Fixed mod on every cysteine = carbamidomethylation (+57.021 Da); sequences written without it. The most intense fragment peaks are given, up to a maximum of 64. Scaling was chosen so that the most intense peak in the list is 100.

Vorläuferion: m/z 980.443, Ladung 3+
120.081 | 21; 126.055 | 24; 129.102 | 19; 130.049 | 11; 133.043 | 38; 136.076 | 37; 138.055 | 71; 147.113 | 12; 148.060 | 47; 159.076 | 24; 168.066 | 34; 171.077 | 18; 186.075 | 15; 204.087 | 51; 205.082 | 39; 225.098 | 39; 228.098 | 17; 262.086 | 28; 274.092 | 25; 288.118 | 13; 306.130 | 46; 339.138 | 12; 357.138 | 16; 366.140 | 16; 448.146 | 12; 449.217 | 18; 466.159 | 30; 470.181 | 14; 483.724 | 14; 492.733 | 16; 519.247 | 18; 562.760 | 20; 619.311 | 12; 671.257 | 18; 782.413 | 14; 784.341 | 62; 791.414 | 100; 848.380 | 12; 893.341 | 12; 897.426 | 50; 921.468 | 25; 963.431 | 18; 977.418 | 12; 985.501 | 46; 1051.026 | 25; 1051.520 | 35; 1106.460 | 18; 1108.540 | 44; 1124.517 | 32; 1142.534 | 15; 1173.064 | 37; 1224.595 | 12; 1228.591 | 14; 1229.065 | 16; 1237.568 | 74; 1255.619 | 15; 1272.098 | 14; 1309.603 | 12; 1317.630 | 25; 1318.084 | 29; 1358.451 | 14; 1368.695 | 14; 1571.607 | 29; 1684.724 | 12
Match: HSNMSGGLISASLLGRPYQMDEECTGE (0.90)
Modifications: only the fixed ones | Theoretical neutral mass: 2938.2895 Da | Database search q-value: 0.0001 | Protein match: Biotinidase (A0A8C4ELY3) | Protein's organism: Dicentrarchus labrax | Measured neutral mass: 2938.307 Da | Stretches of unproven order: H1-S2, S5-G7, A11-S12, G15-R16, P17-Y18
Identified fragments: y1-18 (130.049), imm(C(cam)) (133.043), imm(Y) (136.076), y1 (148.060), SA internal (159.076), y2 (205.082), b2 (225.098), CT internal (262.086), y3-18 (288.118), y3 (306.130), b3 (339.138), y4-18 (448.146), b9^2 (449.217), y4 (466.159), b4 (470.181), b10-18^2 (483.724), b10^2 (492.733), b11-18^2 (519.247), b12-18^2 (562.760), b13-18^2 (619.311), b7 (671.257), b16-18^2 (782.413), b8 (784.341), b16^2 (791.414), b9 (897.426), b18^2 (921.468), b19^2 (985.501), b20^2 (1051.026), b20^2 isotope (1051.520), b21^2 (1108.540), b12-18 (1124.517), b12 (1142.534), b22^2 (1173.064), b23-18^2 (1228.591), b23-17^2 (1229.065), b23^2 (1237.568), b13 (1255.619), b14 (1368.695), y13 (1571.607)

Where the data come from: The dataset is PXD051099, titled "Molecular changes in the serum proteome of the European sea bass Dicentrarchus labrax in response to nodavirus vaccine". Biological source: Dicentrarchus labrax. Digestion protease: trypsin. Which instrument? Orbitrap Exploris 480.